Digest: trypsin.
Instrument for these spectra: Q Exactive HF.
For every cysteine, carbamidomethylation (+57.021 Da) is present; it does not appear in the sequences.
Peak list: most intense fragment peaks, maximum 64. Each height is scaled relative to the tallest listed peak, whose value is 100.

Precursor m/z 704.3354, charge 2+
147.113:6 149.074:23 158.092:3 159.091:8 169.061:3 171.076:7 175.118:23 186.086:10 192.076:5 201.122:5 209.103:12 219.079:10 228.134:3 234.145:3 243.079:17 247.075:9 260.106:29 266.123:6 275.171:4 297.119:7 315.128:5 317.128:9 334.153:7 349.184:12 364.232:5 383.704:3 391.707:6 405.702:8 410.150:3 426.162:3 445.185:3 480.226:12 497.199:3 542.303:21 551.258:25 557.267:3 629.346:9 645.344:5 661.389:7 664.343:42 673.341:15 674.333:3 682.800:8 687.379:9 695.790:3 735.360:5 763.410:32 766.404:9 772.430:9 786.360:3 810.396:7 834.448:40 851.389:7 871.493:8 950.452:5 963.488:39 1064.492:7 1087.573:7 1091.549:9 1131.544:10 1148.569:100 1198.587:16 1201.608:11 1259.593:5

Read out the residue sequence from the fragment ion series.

The precursor ion (m/z 704.3354, charge 2+) has a neutral mass of 1406.656 Da.

y series from the C-terminal end, starting value H2O + H+ (19.018):
y1 175.118: +156.100 = R
y3 349.184: +174.066 = tentatively S + S
y4 480.226: +131.042 = M
y5 551.258: +71.032 = A
y6 664.343: +113.085 = L/I
y7 763.410: +99.067 = V
y8 834.448: +71.038 = A
y9 963.488: +129.040 = E
y10 1091.549: +128.061 = Q
y11 1148.569: +57.020 = G
Interval from the last y ion to the full peptide (MH+): 259.09 = a gap that could be C(+57.02) + V, or M + Q

From a start of one proton (1.007), the b ions read from the N-terminal end:
b2 260.106: +259.099 = a gap that could be C(+57.02) + V, or M + Q
b3 317.128: +57.022 = G
b4 445.185: +128.057 = Q

Reading, N- to C-terminus: {259.099}GQEAVLAM{174.066}R (unresolved stretches are given as masses). Leu and Ile weigh the same, so both are written L.

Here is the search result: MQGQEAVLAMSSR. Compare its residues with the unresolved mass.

259.099: MQ, 259.099 by calculation
174.066: SS, 174.064 by calculation
Its calculated mass is 1406.665 Da, and the precursor gives 1406.656.

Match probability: 99%
Assigned peaks: 158.09 y1-NH3+; 175.12 y1+; 186.09 internal QG; 219.08 internal MS; 243.08 b2-NH3+; 260.11 b2+; 297.12 internal GQE-H2O; 315.13 internal GQE; 317.13 b3+; 349.18 y3+; 445.19 b4+; 480.23 y4+; 551.26 y5+; 664.34 y6+; 763.41 y7+; 834.45 y8+; 963.49 y9+; 1091.55 y10+; 1131.54 y11-NH3+; 1148.57 y11+; 1259.59 y12-NH3+